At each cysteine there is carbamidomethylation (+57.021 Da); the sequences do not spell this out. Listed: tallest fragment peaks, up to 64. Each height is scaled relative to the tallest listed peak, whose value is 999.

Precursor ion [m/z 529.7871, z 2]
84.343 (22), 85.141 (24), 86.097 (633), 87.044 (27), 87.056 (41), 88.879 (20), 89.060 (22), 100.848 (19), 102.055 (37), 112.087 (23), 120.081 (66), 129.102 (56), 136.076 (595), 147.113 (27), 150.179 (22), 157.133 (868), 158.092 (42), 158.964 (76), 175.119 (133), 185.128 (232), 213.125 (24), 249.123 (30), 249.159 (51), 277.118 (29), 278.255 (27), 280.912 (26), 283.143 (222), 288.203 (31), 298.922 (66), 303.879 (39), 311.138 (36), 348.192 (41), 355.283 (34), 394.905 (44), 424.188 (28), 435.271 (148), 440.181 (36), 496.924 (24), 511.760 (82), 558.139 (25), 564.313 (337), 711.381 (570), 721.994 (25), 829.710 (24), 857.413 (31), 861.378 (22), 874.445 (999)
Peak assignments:
86.097: Imm-L/I
102.055: Imm-E
112.087: Imm-R-NH3
120.081: Imm-F
136.076: Imm-Y
157.133: a2
158.092: y1-NH3
175.119: y1
185.128: b2
249.123: internal FE-CO
277.118: internal FE
283.143: internal YF-CO
288.203: y2
311.138: internal YF
348.192: b3
424.188: internal FEF
435.271: y3
440.181: internal YFE
564.313: y4
711.381: y5
857.413: y6-NH3
874.445: y6
Peptide call: AIYFEFIR
Confidence in the match: 99%
Alternative assignments: none
Modified residues: none
Theoretical neutral mass: 1057.5597 Da
Explained intensity: 86%
Protein: Uncharacterized protein (NCAV_1579, A0A2K5AT13)
Precursor neutral mass: 1057.560 Da
Order taken from the database: A1-I2

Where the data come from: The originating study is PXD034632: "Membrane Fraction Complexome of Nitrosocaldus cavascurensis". Source species: Candidatus Nitrosocaldus cavascurensis. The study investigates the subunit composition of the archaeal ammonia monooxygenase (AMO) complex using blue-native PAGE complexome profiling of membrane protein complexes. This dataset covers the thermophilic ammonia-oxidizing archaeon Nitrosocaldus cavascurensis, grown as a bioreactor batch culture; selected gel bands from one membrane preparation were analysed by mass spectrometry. Sample conditions: material: cell membrane fraction; medium: freshwater medium with 1 mM ammonium chloride and 1 mM pyruvate; setting: bioreactor batch culture at 68 °C, pH 7.0; extract: n-dodecyl-beta-D-maltoside solubilized membrane proteins, blue-native PAGE gel bands. The peptides come from proteins digested with trypsin. The data come from Q Exactive HF. Processing: isotope clusters collapsed and converted to charge 1; other peaks left as measured.